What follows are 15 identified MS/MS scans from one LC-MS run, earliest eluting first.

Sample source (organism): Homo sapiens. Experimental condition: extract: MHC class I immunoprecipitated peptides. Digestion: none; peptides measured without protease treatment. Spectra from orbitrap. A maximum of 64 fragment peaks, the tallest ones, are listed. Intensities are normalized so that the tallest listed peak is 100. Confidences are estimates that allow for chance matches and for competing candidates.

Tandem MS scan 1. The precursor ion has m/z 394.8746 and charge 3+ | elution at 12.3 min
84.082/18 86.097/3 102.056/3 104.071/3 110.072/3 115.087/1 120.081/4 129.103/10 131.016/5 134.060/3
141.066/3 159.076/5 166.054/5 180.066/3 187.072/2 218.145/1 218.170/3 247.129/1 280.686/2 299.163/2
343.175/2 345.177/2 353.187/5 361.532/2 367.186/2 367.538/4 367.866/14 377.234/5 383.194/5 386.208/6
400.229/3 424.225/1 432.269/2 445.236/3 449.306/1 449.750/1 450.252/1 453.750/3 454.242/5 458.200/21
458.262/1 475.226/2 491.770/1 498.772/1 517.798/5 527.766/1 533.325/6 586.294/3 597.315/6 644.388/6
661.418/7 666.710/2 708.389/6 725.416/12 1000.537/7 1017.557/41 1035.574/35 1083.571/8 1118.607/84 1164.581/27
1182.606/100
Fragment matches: 166.054 (y1 +M[Oxidation]), 450.252 (y3 +RK), 597.315 (y4 +F), 299.163 (y4²⁺), 725.416 (y5 +K), 498.772 (y7²⁺ +RD), 187.072 (b2 +GE), 343.175 (b3 +R), 458.200 (b4 +D), 586.294 (b5 +K), 367.186 (b6²⁺ +F), 445.236 (b7²⁺ +R), 1017.557 (b8 +K), 661.418 (y5-CH4SO), 708.389 (y5-NH3), 1000.537 (b8-NH3), 159.076 (a2), 1182.606 (prec), 400.229 (int RDK), 432.269 (int KFR), 84.082 (imm(K-NH3)), 102.056 (imm(E)), 120.081 (imm(F))
Best match: GERDKFRKM[Oxidation]
P(correct): 99%
Molecular formula: C49H83N17O15S; Theoretical neutral mass: 1181.5975 Da; Precursor error: +3.8 ppm; Share of listed intensity explained: 49%; Bonds covered: 7 of 8

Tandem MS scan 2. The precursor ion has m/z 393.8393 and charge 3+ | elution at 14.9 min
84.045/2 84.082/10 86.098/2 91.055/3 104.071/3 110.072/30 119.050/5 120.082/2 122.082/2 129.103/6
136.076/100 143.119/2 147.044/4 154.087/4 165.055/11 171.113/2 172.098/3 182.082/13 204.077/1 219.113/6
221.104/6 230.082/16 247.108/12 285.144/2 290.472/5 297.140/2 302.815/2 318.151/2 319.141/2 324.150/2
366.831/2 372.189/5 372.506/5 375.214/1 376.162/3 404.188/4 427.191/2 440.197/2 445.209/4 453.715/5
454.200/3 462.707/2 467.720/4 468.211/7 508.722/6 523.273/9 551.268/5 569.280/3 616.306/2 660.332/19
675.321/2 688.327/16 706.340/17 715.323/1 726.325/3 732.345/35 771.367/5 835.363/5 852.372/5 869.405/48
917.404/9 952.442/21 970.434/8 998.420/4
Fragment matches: 182.082 (y1 +Y), 319.141 (y2 +H), 675.321 (y5 +ERA), 732.345 (y6 +G), 869.405 (y7 +H), 290.472 (y7³⁺), 508.722 (y8²⁺ +M[Oxidation]), 998.420 (b8), 715.323 (y6-NH3), 852.372 (y7-NH3), 952.442 (y8-CH4SO), 247.108 (b2-CH4SO), 970.434 (a8), 372.506 (prec-CH4SO³⁺), 84.045 (imm(E-H2O)), 110.072 (imm(H)), 136.076 (imm(Y))
Best match: YM[Oxidation]HGERAHY
P(correct): 99%
Molecular formula: C51H70N16O15S; Theoretical neutral mass: 1178.4927 Da; Precursor error: +2.8 ppm; Share of listed intensity explained: 56%; Bonds covered: 6 of 8

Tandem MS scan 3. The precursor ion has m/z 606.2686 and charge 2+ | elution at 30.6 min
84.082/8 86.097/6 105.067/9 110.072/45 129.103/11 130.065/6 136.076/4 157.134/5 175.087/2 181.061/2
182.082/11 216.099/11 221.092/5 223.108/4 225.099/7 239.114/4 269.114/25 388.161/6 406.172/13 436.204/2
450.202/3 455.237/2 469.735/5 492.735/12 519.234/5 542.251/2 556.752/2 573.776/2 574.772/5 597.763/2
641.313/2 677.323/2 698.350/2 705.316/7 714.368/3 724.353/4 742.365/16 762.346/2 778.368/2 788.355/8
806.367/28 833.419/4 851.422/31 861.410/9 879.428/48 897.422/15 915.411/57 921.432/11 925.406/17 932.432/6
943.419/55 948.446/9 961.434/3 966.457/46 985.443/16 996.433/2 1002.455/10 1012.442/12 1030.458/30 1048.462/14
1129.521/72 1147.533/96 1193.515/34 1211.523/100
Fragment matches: 182.082 (y1 +Y), 269.114 (y2 +S), 406.172 (y3 +H), 996.433 (y7), 216.099 (b2 +SQ), 519.234 (b4 +M[Oxidation]R), 705.316 (b5 +W), 806.367 (b6 +T), 943.419 (b7 +H), 1030.458 (b8 +S), 388.161 (y3-H2O), 455.237 (b4-CH4SO), 641.313 (b5-CH4SO), 742.365 (b6-CH4SO), 788.355 (b6-H2O), 879.428 (b7-CH4SO), 925.406 (b7-H2O), 966.457 (b8-CH4SO), 1012.442 (b8-H2O), 677.323 (a5), 778.368 (a6), 1002.455 (a8), 597.763 (prec-NH3²⁺), 1211.523 (prec), 110.072 (imm(H)), 136.076 (imm(Y))
Best match: SQM[Oxidation]RWTHSY
P(correct): 99%
Molecular formula: C52H74N16O16S; Theoretical neutral mass: 1210.5189 Da; Precursor error: +3.1 ppm; Share of listed intensity explained: 51%; Bonds covered: 6 of 8

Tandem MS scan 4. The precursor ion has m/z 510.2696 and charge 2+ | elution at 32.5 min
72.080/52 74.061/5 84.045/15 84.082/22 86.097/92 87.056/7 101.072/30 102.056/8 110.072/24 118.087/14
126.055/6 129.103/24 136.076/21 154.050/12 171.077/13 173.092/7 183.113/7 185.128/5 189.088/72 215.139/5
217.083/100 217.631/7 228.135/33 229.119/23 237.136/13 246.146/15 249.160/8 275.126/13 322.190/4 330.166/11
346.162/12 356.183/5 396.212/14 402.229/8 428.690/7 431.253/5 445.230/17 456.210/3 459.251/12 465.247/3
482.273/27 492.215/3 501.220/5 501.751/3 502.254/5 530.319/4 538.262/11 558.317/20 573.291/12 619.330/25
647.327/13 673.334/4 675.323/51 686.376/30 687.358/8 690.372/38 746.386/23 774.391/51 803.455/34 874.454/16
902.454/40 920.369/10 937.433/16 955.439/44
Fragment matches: 118.087 (y1 +V), 246.146 (y2 +Q), 482.273 (y4 +HV), 619.330 (y5 +H), 690.372 (y6 +A), 803.455 (y7 +I), 402.229 (y7²⁺), 217.083 (b2 +SE), 330.166 (b3 +I), 538.262 (b5 +AH), 675.323 (b6 +H), 774.391 (b7 +V), 902.454 (b8 +Q), 228.135 (y2-H2O), 229.119 (y2-NH3), 465.247 (y4-NH3), 673.334 (y6-NH3), 189.088 (a2), 647.327 (a6), 874.454 (a8), 501.751 (prec-NH3²⁺), 185.128 (int IA), 237.136 (int HV), 275.126 (int HH), 322.190 (int IAH), 346.162 (int AHH), 445.230 (int AHHV), 459.251 (int IAHH), 502.254 (int HHVQ), 72.080 (imm(V)), 84.045 (imm(E-H2O)), 86.097 (imm(L/I)), 101.072 (imm(Q)), 102.056 (imm(E)), 110.072 (imm(H))
Best match: SEIAHHVQV
P(correct): 99%
Molecular formula: C44H70N14O14; Theoretical neutral mass: 1018.5196 Da; Precursor error: +5.0 ppm; Share of listed intensity explained: 72%; Bonds covered: 7 of 8

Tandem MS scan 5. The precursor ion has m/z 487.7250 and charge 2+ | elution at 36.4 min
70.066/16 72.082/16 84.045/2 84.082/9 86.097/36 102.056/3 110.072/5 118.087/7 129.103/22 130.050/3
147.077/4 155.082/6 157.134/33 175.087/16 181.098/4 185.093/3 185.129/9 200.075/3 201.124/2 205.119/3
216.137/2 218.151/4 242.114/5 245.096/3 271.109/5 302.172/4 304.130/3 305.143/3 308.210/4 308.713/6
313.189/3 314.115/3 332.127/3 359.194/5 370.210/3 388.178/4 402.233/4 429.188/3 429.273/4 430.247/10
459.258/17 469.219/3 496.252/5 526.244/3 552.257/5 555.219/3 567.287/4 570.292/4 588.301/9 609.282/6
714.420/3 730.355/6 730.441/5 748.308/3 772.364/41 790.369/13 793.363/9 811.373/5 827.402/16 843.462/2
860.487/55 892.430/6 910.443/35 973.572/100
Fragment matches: 118.087 (y1 +V), 205.119 (y2 +S), 302.172 (y3 +P), 359.194 (y4 +G), 496.252 (y5 +H), 567.287 (y6 +A), 730.355 (y7 +Y), 827.402 (y8 +P), 245.096 (b2 +M[Oxidation]P), 429.188 (b8²⁺), 181.098 (b2-CH4SO), 552.257 (b5-CH4SO), 609.282 (b6-CH4SO), 793.363 (b8-CH4SO), 70.066 (imm(P)), 72.082 (imm(V)), 110.072 (imm(H))
Best match: M[Oxidation]PYAHGPSV
P(correct): 90%
Molecular formula: C43H63N11O13S; Theoretical neutral mass: 973.4328 Da; Precursor error: +2.8 ppm; Share of listed intensity explained: 18%; Bonds covered: 8 of 8

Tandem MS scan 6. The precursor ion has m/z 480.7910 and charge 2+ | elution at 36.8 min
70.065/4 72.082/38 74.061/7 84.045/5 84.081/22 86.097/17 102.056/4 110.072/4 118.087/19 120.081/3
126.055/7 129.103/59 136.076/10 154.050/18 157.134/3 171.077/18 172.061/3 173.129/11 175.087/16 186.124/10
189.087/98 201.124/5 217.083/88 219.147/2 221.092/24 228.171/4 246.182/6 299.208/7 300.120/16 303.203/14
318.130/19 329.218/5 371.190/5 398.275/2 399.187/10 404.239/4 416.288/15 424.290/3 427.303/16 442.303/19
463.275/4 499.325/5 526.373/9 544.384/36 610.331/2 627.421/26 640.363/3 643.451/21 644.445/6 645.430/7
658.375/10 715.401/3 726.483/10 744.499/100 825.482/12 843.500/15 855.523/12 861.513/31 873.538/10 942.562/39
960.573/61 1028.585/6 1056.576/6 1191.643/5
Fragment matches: 118.087 (y1 +V), 246.182 (y2 +K), 303.203 (y3 +G), 416.288 (y4 +I), 544.384 (y5 +K), 643.451 (y6 +V), 744.499 (y7 +T), 873.538 (y8 +E), 217.083 (b2 +SE), 318.130 (b3 +T), 658.375 (b6 +VKI), 715.401 (b7 +G), 843.500 (b8 +K), 228.171 (y2-H2O), 398.275 (y4-H2O), 726.483 (y7-H2O), 300.120 (b3-H2O), 399.187 (b4-H2O), 640.363 (b6-H2O), 825.482 (b8-H2O), 189.087 (a2), 960.573 (prec), 173.129 (int TV-CO), 186.124 (int GK), 201.124 (int TV), 299.208 (int KIG), 329.218 (int TVK), 427.303 (int KIGK), 442.303 (int TVKI), 72.082 (imm(V)), 74.061 (imm(T)), 84.045 (imm(E-H2O)), 84.081 (imm(K-NH3)), 86.097 (imm(L/I)), 102.056 (imm(E))
Best match: SETVKIGKV
P(correct): 99%
Molecular formula: C42H77N11O14; Theoretical neutral mass: 959.5651 Da; Precursor error: +2.4 ppm; Share of listed intensity explained: 68%; Bonds covered: 8 of 8

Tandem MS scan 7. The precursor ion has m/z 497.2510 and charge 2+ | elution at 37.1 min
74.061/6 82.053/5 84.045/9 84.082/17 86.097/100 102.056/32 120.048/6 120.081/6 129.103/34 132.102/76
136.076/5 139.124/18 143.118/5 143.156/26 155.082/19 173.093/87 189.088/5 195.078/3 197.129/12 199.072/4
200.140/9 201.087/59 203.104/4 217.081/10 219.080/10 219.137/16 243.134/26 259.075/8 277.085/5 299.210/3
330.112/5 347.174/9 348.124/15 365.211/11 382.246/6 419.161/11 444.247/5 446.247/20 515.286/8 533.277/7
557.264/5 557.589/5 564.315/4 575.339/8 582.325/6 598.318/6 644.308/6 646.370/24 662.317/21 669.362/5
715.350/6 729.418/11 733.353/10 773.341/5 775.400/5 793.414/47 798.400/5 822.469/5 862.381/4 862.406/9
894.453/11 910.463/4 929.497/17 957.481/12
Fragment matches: 132.102 (y1 +I), 575.339 (y5), 793.414 (y7 +M[Oxidation]A), 201.087 (b2 +AE), 348.124 (b3 +M[Oxidation]), 419.161 (b4 +A), 733.353 (b7 +KVS), 862.406 (b8 +E), 243.134 (y2-H2O), 729.418 (y7-CH4SO), 775.400 (y7-H2O), 330.112 (b3-H2O), 582.325 (b6-CH4SO), 669.362 (b7-CH4SO), 715.350 (b7-H2O), 798.400 (b8-CH4SO), 173.093 (a2), 189.088 (int SE-CO), 199.072 (int SE-H2O), 200.140 (int AK), 217.081 (int SE), 219.080 (int M[Oxidation]A), 259.075 (int EM[Oxidation]-H2O), 277.085 (int EM[Oxidation]), 299.210 (int AKV), 347.174 (int M[Oxidation]AK), 444.247 (int KVSE), 446.247 (int M[Oxidation]AKV), 84.045 (imm(E-H2O)), 84.082 (imm(K-NH3)), 86.097 (imm(L/I)), 102.056 (imm(E))
Best match: AEM[Oxidation]AKVSEI
P(correct): 99%
Molecular formula: C41H72N10O16S; Theoretical neutral mass: 992.4848 Da; Precursor error: +2.6 ppm; Share of listed intensity explained: 66%; Bonds covered: 5 of 8

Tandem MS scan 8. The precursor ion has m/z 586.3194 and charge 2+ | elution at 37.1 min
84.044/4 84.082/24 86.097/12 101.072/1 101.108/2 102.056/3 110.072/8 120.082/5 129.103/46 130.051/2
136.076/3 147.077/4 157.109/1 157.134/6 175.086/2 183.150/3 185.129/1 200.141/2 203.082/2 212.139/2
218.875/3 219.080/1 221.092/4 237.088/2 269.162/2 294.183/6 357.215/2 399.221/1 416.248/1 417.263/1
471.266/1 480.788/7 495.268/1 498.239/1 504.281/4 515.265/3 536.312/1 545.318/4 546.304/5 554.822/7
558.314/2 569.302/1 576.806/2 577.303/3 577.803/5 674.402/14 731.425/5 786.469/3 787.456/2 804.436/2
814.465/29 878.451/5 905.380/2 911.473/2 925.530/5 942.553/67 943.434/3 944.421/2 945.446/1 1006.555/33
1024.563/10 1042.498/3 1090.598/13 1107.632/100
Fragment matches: 294.183 (y2 +KF), 498.239 (y4 +GM[Oxidation]), 417.263 (b3 +RLF), 546.304 (b4 +E), 674.402 (b5 +K), 731.425 (b6 +G), 878.451 (b7 +M[Oxidation]), 1006.555 (b8 +K), 814.465 (b7-CH4SO), 942.553 (b8-CH4SO), 495.268 (b8-NH3²⁺), 577.803 (prec-NH3²⁺), 84.044 (imm(E-H2O)), 84.082 (imm(K-NH3)), 86.097 (imm(L/I)), 101.108 (imm(K)), 102.056 (imm(E)), 120.082 (imm(F))
Best match: RLFEKGM[Oxidation]KF
P(correct): 99%
Molecular formula: C54H86N14O13S; Theoretical neutral mass: 1170.6220 Da; Precursor error: +2.0 ppm; Share of listed intensity explained: 44%; Bonds covered: 6 of 8

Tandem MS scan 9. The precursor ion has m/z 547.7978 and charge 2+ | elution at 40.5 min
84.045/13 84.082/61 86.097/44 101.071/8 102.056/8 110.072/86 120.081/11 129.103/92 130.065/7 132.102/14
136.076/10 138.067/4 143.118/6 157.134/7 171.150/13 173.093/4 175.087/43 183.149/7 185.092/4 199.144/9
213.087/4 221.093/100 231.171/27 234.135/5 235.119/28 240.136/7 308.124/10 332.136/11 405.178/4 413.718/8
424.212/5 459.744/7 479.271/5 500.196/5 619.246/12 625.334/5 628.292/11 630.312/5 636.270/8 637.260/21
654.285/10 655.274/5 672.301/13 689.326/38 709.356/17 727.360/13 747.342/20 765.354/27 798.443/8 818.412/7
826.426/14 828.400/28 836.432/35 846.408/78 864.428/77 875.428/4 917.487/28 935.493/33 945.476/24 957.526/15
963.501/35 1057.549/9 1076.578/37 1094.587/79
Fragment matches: 132.102 (y1 +L), 231.171 (y2 +V), 957.526 (y9), 479.271 (y9²⁺), 235.119 (b2 +HP), 637.260 (b6), 765.354 (b7 +K), 864.428 (b8 +V), 963.501 (b9 +V), 332.136 (b3-H2O), 619.246 (b6-H2O), 747.342 (b7-H2O), 846.408 (b8-H2O), 945.476 (b9-H2O), 836.432 (a8), 935.493 (a9), 1094.587 (prec), 500.196 (int PDTGE), 628.292 (int PDTGEK), 84.045 (imm(E-H2O)), 84.082 (imm(K-NH3)), 86.097 (imm(L/I)), 102.056 (imm(E)), 110.072 (imm(H))
Best match: HPDTGEKVVL
P(correct): 99%
Molecular formula: C48H79N13O16; Theoretical neutral mass: 1093.5768 Da; Precursor error: +3.9 ppm; Share of listed intensity explained: 55%; Bonds covered: 6 of 9

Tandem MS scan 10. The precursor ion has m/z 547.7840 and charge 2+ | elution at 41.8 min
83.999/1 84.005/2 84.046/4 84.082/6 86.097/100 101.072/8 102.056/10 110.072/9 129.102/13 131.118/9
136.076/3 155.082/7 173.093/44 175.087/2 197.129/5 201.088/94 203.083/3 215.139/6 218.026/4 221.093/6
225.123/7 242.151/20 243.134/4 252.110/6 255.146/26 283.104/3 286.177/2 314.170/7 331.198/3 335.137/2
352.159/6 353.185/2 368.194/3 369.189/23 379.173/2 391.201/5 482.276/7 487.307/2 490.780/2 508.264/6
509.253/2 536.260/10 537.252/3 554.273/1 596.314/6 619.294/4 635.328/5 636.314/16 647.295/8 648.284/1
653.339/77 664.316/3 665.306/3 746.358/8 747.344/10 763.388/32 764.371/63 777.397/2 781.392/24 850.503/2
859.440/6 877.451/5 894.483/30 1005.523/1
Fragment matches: 255.146 (y2 +HV), 369.189 (y3 +N), 482.276 (y4 +I), 596.314 (y5 +N), 653.339 (y6 +G), 781.392 (y7 +Q), 391.201 (y7²⁺), 894.483 (y8 +I), 201.088 (b2 +AE), 314.170 (b3 +I), 352.159 (y3-NH3), 636.314 (y6-NH3), 764.371 (y7-NH3), 877.451 (y8-NH3), 1005.523 (y9-H2O), 173.093 (a2), 286.177 (a3), 215.139 (int EI-CO), 225.123 (int EI-H2O), 242.151 (int IQ), 243.134 (int EI), 252.110 (int NH), 84.046 (imm(E-H2O)), 86.097 (imm(L/I)), 101.072 (imm(Q)), 102.056 (imm(E)), 110.072 (imm(H))
Best match: AEIQGNINHV
P(correct): 99%
Molecular formula: C46H75N15O16; Theoretical neutral mass: 1093.5516 Da; Precursor error: +1.7 ppm; Share of listed intensity explained: 77%; Bonds covered: 7 of 9

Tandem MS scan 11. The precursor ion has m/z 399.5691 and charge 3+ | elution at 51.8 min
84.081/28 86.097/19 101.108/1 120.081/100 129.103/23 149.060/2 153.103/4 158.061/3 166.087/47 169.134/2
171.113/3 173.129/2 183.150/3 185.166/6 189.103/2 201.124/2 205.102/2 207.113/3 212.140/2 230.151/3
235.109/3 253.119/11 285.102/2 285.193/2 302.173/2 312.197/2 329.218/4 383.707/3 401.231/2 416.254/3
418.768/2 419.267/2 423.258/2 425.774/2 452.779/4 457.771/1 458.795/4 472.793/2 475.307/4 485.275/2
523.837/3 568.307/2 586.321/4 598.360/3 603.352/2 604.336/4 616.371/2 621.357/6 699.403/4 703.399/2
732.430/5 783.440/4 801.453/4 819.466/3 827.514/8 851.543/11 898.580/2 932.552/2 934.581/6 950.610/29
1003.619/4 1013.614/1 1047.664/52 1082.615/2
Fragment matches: 166.087 (y1 +F), 253.119 (y2 +S), 230.151 (b2 +KT), 329.218 (b3 +V), 416.254 (b4 +S), 604.336 (b6 +ST), 732.430 (b7 +K), 423.258 (b8²⁺ +L), 472.793 (b9²⁺ +V), 235.109 (y2-H2O), 212.140 (b2-H2O), 312.197 (b3-NH3), 485.275 (b5-H2O), 586.321 (b6-H2O), 827.514 (b8-H2O), 1013.614 (b10-H2O), 101.108 (a1), 173.129 (int TV-CO), 201.124 (int TV), 84.081 (imm(K-NH3)), 86.097 (imm(L/I)), 120.081 (imm(F))
Best match: KTVSSTKLVSF
P(correct): 99%
Molecular formula: C54H93N13O17; Theoretical neutral mass: 1195.6812 Da; Precursor error: +3.5 ppm; Share of listed intensity explained: 53%; Bonds covered: 8 of 10

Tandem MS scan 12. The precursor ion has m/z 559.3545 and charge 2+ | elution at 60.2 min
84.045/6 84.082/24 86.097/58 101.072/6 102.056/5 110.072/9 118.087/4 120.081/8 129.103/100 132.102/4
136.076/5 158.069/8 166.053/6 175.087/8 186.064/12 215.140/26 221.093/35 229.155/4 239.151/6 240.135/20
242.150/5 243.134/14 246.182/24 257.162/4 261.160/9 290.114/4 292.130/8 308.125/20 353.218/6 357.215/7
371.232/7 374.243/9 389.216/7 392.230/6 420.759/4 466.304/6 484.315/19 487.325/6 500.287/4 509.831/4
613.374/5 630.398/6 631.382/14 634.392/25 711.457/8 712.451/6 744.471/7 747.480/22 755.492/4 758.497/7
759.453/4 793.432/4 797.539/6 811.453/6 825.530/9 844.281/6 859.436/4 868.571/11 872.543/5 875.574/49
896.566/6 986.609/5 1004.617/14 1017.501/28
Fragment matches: 118.087 (y1 +V), 246.182 (y2 +K), 374.243 (y3 +Q), 487.325 (y4 +L), 634.392 (y5 +F), 747.480 (y6 +I), 875.574 (y7 +K), 1004.617 (y8 +E), 243.134 (b2 +LE), 371.232 (b3 +K), 484.315 (b4 +I), 631.382 (b5 +F), 744.471 (b6 +L), 229.155 (y2-NH3), 357.215 (y3-NH3), 986.609 (y8-H2O), 353.218 (b3-H2O), 466.304 (b4-H2O), 613.374 (b5-H2O), 215.140 (a2), 242.150 (int LQ), 257.162 (int QK), 261.160 (int IF), 84.045 (imm(E-H2O)), 84.082 (imm(K-NH3)), 86.097 (imm(L/I)), 101.072 (imm(Q)), 102.056 (imm(E)), 120.081 (imm(F))
Best match: LEKIFLQKV
P(correct): 99%
Molecular formula: C54H92N12O13; Theoretical neutral mass: 1116.6907 Da; Precursor error: +3.4 ppm; Share of listed intensity explained: 51%; Bonds covered: 8 of 8

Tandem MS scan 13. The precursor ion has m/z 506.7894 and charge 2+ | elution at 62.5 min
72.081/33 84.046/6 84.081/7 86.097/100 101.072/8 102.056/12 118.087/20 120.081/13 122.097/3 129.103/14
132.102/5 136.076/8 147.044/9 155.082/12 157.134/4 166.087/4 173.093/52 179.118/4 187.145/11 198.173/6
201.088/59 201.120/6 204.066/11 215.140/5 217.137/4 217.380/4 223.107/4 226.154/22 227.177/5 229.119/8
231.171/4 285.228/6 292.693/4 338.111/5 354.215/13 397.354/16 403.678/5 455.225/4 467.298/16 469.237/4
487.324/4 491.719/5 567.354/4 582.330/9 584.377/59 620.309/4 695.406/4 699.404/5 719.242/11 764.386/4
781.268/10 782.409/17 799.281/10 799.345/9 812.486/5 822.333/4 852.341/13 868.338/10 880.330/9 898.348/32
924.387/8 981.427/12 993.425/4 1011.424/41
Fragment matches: 118.087 (y1 +V), 231.171 (y2 +L), 487.324 (y4 +KQ), 584.377 (y5 +P), 292.693 (y5²⁺), 699.404 (y6 +D), 812.486 (y7 +I), 201.088 (b2 +AE), 782.409 (b7), 567.354 (y5-NH3), 764.386 (b7-H2O), 173.093 (a2), 226.154 (int PK), 229.119 (int ID), 354.215 (int PKQ), 467.298 (int PKQL), 72.081 (imm(V)), 84.046 (imm(E-H2O)), 84.081 (imm(K-NH3)), 86.097 (imm(L/I)), 101.072 (imm(Q)), 102.056 (imm(E))
Best match: AEIDPKQLV
P(correct): 99%
Molecular formula: C45H77N11O15; Theoretical neutral mass: 1011.5601 Da; Precursor error: +4.1 ppm; Share of listed intensity explained: 56%; Bonds covered: 6 of 8

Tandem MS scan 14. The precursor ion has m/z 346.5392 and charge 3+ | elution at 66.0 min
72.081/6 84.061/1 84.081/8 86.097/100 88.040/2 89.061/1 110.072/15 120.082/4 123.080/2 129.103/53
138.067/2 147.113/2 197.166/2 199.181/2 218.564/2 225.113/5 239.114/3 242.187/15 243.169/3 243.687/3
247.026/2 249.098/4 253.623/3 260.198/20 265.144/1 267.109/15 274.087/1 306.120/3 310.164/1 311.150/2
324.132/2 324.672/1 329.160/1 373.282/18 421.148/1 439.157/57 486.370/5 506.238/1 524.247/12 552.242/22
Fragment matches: 260.198 (y2 +KI), 373.282 (y3 +L), 486.370 (y4 +I), 243.687 (y4²⁺), 267.109 (b2 +HE), 324.132 (b3 +G), 439.157 (b4 +D), 552.242 (b5 +I), 242.187 (y2-H2O), 243.169 (y2-NH3), 249.098 (b2-H2O), 306.120 (b3-H2O), 421.148 (b4-H2O), 239.114 (a2), 524.247 (a5), 84.081 (imm(K-NH3)), 86.097 (imm(L/I)), 88.040 (imm(D)), 110.072 (imm(H))
Best match: HEGDIILKI
P(correct): 99%
Molecular formula: C47H80N12O14; Theoretical neutral mass: 1036.5917 Da; Precursor error: +3.9 ppm; Share of listed intensity explained: 76%; Bonds covered: 6 of 8

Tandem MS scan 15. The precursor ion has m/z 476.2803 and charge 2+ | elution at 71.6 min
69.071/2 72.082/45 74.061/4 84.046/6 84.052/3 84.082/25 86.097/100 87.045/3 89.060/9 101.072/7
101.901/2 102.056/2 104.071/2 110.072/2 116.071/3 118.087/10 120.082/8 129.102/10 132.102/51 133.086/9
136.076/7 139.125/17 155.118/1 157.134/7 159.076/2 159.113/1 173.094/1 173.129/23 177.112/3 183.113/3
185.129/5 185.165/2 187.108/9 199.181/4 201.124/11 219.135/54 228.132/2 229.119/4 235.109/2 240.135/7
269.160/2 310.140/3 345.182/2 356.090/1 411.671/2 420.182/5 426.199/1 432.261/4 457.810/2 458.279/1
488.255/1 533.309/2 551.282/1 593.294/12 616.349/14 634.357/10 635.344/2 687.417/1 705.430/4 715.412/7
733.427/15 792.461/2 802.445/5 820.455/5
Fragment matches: 132.102 (y1 +I), 219.135 (y2 +S), 533.309 (b5), 634.357 (b6 +T), 733.427 (b7 +V), 820.455 (b8 +S), 201.124 (y2-H2O), 458.279 (b4-H2O), 616.349 (b6-H2O), 715.412 (b7-H2O), 802.445 (b8-H2O), 705.430 (a7), 792.461 (a8), 159.076 (int GT), 159.113 (int VS-CO), 187.108 (int VS), 235.109 (int SF), 72.082 (imm(V)), 74.061 (imm(T)), 84.082 (imm(K-NH3)), 86.097 (imm(L/I)), 120.082 (imm(F))
Best match: KSFIGTVSI
P(correct): 95%
Molecular formula: C44H74N10O13; Theoretical neutral mass: 950.5437 Da; Precursor error: +2.5 ppm; Share of listed intensity explained: 66%; Bonds covered: 4 of 8